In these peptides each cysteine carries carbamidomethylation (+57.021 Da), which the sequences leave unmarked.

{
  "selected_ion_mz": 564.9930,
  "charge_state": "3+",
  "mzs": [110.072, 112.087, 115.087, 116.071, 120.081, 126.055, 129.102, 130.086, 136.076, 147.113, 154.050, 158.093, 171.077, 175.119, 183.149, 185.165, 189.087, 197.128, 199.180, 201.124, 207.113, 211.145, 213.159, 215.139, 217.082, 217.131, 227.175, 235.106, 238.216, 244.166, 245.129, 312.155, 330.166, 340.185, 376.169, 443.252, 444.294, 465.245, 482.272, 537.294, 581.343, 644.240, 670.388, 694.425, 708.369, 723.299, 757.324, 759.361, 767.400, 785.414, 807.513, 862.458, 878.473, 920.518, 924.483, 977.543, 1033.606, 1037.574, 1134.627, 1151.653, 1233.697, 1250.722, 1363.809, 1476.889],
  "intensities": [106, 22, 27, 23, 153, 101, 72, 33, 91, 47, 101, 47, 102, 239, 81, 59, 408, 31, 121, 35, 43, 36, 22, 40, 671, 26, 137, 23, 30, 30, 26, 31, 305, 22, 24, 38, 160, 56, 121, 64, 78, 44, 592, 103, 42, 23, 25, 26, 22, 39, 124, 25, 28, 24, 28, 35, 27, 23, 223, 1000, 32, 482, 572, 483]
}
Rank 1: SELLVPLRDPELGVR, secure, 99%
Modifications: none
Elemental formula: C75H129N21O23
Calculated mass: 1691.9570 Da
Precursor mass error: +0.1 ppm
Share of listed intensity explained: 77%
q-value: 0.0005
Cleavage: one end was not made by the enzyme
Peaks accounted for: 1151.65 (y10) | 217.08 (b2) | 670.39 (y6) | 1363.81 (y12) | 1476.89 (y13) | 1250.72 (y11) | 189.09 (a2) | 330.17 (b3) | 175.12 (y1) | 1134.63 (y10-NH3) | 444.29 (y4) | 227.18 (internal LL) | 482.27 (internal PLRD) | 199.18 (internal LL-CO) | 183.15 (internal PL-CO) | 185.17 (internal LV-CO) | 158.09 (y1-NH3) | 708.37 (internal PLRDPE) | 785.41 (y7) | 443.25 (b4) | 211.15 (internal PL) | 1233.70 (y11-NH3) | 197.13 (internal VP) | 312.16 (b3-H2O) | 924.48 (y8-NH3) | 1037.57 (y9-NH3) | 340.19 (internal PEL) | 213.16 (internal LV) | 112.09 (imm. R-NH3) | 767.40 (y7-H2O)

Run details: Species in the dataset: Spodoptera frugiperda and Trichoplusia ni. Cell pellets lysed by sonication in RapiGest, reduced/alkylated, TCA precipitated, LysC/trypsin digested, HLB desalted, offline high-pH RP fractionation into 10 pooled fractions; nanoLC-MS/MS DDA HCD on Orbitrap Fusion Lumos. Sample details: strain: Sf21; material: cells; extract: tryptic peptides, high pH reversed-phase prefractionated; method: MaxQuant Andromeda peak list, HCD FTMS. Proteins were cut into peptides with trypsin. These are deconvoluted peaks, so an ion of higher charge, the precursor included, can appear at its 1+ m/z.